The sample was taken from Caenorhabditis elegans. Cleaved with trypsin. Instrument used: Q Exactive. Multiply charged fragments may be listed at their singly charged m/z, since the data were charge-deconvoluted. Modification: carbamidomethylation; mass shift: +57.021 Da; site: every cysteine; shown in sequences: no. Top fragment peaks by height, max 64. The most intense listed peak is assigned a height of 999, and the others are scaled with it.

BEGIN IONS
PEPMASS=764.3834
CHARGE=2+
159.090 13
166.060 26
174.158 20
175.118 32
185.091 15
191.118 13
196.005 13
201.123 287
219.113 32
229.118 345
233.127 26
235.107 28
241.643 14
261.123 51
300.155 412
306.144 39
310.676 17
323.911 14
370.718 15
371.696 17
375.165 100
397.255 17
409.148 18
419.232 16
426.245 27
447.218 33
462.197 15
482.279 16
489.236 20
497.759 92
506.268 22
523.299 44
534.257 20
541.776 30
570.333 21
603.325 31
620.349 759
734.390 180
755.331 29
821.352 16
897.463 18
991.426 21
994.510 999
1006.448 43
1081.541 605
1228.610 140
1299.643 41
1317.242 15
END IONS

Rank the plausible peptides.
DIAFSPYNPPPGPR (firm)

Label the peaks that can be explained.
175.118: y1 | 185.091: internal SP | 191.118: internal AF-CO | 201.123: a2 | 219.113: internal AF | 229.118: b2 | 233.127: internal PY-CO | 235.107: internal FS | 261.123: internal PY | 300.155: b3 | 306.144: internal AFS | 375.165: internal PYN | 419.232: a4 | 426.245: y4 | 447.218: b4 | 462.197: internal SPYN | 497.759: y9++ | 506.268: y5-NH3 | 523.299: y5 | 534.257: b5 | 603.325: y6-NH3 | 620.349: y6 | 734.390: y7 | 897.463: y8 | 994.510: y9 | 1081.541: y10 | 1228.610: y11 | 1299.643: y12